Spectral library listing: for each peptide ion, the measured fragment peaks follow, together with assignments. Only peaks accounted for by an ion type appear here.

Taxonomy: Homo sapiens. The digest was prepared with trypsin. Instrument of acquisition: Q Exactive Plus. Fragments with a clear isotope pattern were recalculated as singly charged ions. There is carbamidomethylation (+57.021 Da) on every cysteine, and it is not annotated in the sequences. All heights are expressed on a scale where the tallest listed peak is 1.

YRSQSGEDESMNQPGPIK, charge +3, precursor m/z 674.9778
102.06 <0.077> <immonium E>
104.05 <0.080> <immonium M>
129.10 <0.069> <y1-H2O>
147.11 <0.139> <y1>
217.08 <0.048> <internal-ES>
244.14 <0.027> <internal-RS>
245.08 <0.081> <internal-ED>
320.17 <0.048> <b2>
332.11 <0.029> <internal-DES>
357.25 <0.077> <y3>
414.27 <0.072> <y4>
453.68 <0.032> <b8-NH3²⁺>
511.32 <1.000> <y5>
526.71 <0.040> <b9²⁺>
535.26 <0.060> <b4>
570.23 <0.056> <b10²⁺>
679.31 <0.057> <b6>
753.43 <0.530> <y7>
808.35 <0.332> <b7>
867.42 <0.058> <y8-NH3>
884.46 <0.273> <y8>
923.38 <0.323> <b8>
971.50 <0.423> <y9>
1052.42 <0.131> <b9>
1139.45 <0.155> <b10>
1384.54 <0.038> <b12>
1512.60 <0.147> <b13>
Match probability: 0.99

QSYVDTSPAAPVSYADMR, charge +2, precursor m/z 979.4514
101.07 <0.019> <a1>
136.08 <0.093> <immonium Y>
175.12 <0.019> <y1>
216.10 <0.039> <b2>
306.16 <0.167> <y2>
361.15 <0.043> <b3-H2O>
378.16 <0.029> <internal-YVD>
379.16 <0.103> <b3>
461.21 <0.026> <b4-NH3>
576.23 <0.035> <b5-NH3>
677.28 <0.035> <b6-NH3>
742.31 <0.032> <y6>
763.32 <0.022> <b7-H2O>
938.43 <0.482> <y8>
1009.46 <0.067> <y9>
1177.56 <1.000> <y11>
1264.60 <0.267> <y12>
1365.63 <0.083> <y13>
1480.65 <0.139> <y14>
Match probability: 0.99

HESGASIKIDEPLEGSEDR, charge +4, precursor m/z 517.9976
102.06 <0.173> <immonium E>
110.07 <0.064> <immonium H>
175.12 <0.100> <y1>
267.11 <0.096> <b2>
273.12 <0.027> <y2-NH3>
290.15 <0.096> <y2>
419.19 <0.058> <y3>
482.20 <0.057> <b5>
486.26 <0.156> <internal-KIDE>
506.22 <0.068> <y4>
563.24 <0.607> <y5>
569.23 <0.045> <b6>
664.30 <0.083> <b7-H2O>
674.27 <0.134> <y6-H2O>
675.26 <0.031> <y6-NH3>
682.31 <0.234> <b7>
692.28 <0.648> <y6>
923.49 <0.034> <b9>
1038.52 <0.160> <b10>
1139.57 <0.089> <a11>
1149.55 <0.136> <b11-H2O>
1167.56 <1.000> <b11>
1264.61 <0.227> <b12>
1349.70 <0.058> <a13>
1377.70 <0.202> <b13>
Match probability: 0.99

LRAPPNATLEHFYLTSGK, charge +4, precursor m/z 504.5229
102.06 <0.192> <immonium E>
110.07 <0.469> <immonium H>
120.08 <0.270> <immonium F>
129.10 <0.255> <y1-H2O>
136.08 <0.650> <immonium Y>
147.11 <0.214> <y1>
187.14 <0.204> <internal-TL-CO>
204.13 <0.110> <y2>
215.14 <0.168> <internal-TL>
219.64 <0.454> <b4²⁺>
253.17 <0.140> <b2-NH3>
270.19 <0.176> <b2>
291.17 <0.267> <y3>
341.23 <0.959> <b3>
352.20 <0.132> <b7-NH3²⁺>
392.21 <0.266> <y4>
438.28 <0.278> <b4>
535.33 <0.305> <b5>
649.38 <0.662> <b6>
668.36 <0.243> <y6>
674.85 <0.180> <y12-H2O²⁺>
720.41 <0.165> <b7>
740.88 <0.162> <y13²⁺>
815.43 <0.446> <y7>
952.49 <0.949> <y8>
1063.52 <0.195> <y9-H2O>
1081.54 <0.297> <y9>
1194.61 <1.000> <y10>
1277.65 <0.123> <y11-H2O>
1295.66 <0.931> <y11>
1366.70 <0.727> <y12>
1463.71 <0.180> <y13-NH3>
Match probability: 0.99